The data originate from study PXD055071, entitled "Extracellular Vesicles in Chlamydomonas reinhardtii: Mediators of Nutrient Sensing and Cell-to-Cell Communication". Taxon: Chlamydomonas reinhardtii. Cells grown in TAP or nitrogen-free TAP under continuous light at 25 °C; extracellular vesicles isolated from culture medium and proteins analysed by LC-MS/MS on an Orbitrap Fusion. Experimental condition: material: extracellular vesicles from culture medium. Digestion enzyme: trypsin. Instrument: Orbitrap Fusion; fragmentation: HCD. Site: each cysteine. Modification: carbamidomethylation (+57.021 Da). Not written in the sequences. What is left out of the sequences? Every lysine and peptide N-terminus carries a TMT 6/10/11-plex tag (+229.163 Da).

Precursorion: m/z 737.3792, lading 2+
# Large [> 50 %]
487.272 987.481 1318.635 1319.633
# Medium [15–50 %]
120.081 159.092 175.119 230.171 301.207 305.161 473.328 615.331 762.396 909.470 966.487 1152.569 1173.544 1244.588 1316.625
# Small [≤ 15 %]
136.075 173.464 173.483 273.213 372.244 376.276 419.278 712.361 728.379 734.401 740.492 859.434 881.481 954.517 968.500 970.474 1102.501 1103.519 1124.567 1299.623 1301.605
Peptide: AADQFFGWFR (firm)
Theoretical neutral mass: 1472.7404 Da
Error: +2.4 ppm
Share of listed intensity explained: 59%
Bond coverage: 9 of 9
Source protein: Transmembrane protein (CHLRE_08g358850v5, A0A2K3DGD1)
Residues: 72-81
Peak assignments: 175.119 is y1 +R; 712.361 is y5; 859.434 is y6 +F; 987.481 is y7 +Q; 1102.501 is y8 +D; 1173.544 is y9 +A; 301.207 is b1 +A; 372.244 is b2 +A; 487.272 is b3 +D; 615.331 is b4 +Q; 762.396 is b5 +F; 909.470 is b6 +F; 966.487 is b7 +G; 1152.569 is b8 +W; 1299.623 is b9 +F; 305.161 is y2-NH3; 273.213 is a1; 734.401 is a5; 1124.567 is a8; 728.379 is precursor-H2O(2+); 120.081 is imm F; 159.092 is imm W; 230.171 is intact tag